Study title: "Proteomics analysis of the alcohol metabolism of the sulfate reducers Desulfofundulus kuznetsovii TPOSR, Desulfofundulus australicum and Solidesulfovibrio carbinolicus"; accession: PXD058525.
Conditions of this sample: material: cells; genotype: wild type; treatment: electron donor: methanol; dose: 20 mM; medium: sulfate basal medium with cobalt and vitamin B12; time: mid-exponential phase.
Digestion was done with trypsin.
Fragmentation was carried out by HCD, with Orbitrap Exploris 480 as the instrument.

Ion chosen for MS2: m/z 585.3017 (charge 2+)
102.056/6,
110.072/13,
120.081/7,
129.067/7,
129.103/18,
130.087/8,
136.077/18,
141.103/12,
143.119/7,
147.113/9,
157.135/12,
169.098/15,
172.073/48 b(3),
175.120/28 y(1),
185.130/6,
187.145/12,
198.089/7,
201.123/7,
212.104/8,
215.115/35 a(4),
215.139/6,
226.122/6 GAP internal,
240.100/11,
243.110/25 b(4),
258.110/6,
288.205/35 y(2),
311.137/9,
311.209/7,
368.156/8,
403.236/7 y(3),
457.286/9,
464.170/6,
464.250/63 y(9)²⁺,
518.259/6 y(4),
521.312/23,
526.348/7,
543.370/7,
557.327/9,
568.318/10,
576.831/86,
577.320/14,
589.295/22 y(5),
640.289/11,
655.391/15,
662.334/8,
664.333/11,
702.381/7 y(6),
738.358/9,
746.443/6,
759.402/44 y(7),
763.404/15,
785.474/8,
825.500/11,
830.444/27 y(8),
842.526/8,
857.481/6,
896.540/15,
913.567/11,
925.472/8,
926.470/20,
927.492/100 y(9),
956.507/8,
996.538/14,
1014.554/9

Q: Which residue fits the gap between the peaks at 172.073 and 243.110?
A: The residue matching the gap of 71.037 is alanine (A), residue mass 71.037.

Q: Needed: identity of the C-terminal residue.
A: Arginine (R)

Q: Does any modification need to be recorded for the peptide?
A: None.

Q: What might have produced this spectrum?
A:
1. GGGAPAGLADDIR	99%